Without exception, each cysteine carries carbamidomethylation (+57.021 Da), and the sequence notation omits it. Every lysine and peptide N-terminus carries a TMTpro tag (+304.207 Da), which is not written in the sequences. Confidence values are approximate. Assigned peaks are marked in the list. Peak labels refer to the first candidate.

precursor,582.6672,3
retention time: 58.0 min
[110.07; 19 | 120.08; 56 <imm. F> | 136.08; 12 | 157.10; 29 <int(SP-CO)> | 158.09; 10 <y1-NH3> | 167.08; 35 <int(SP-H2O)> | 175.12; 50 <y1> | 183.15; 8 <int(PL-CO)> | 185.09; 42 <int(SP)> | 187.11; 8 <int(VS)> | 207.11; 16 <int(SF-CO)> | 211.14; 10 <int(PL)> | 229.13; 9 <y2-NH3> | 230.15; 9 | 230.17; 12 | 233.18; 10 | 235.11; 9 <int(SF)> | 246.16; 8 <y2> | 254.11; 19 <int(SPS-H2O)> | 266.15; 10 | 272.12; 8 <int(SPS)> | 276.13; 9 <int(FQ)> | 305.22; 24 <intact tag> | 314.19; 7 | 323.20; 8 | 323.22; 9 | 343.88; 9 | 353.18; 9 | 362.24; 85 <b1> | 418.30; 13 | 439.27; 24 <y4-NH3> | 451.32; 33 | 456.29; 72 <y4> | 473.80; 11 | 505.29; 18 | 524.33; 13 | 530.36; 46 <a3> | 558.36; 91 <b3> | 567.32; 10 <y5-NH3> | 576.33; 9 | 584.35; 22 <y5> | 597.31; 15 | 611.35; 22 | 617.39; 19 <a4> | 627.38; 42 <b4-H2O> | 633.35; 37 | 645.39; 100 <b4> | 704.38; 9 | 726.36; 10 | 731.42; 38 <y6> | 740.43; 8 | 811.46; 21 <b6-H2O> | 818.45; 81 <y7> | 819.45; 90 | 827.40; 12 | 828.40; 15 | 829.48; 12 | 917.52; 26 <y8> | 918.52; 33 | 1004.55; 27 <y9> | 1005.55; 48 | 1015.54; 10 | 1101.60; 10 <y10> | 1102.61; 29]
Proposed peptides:
1. GPVSPSVSFQPLAR, 0.99
Formula: C73[13C]7H129N19[15N]2O22; Intensity explained: 65%; Stretches of unproven order: P2-V3, P11-L12

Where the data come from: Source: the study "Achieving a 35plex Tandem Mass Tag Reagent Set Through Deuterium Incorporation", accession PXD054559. Sample: Homo sapiens. Conditions of this sample: material: cells. Proteins were cut into peptides with trypsin. The technique used to fragment the peptides was HCD.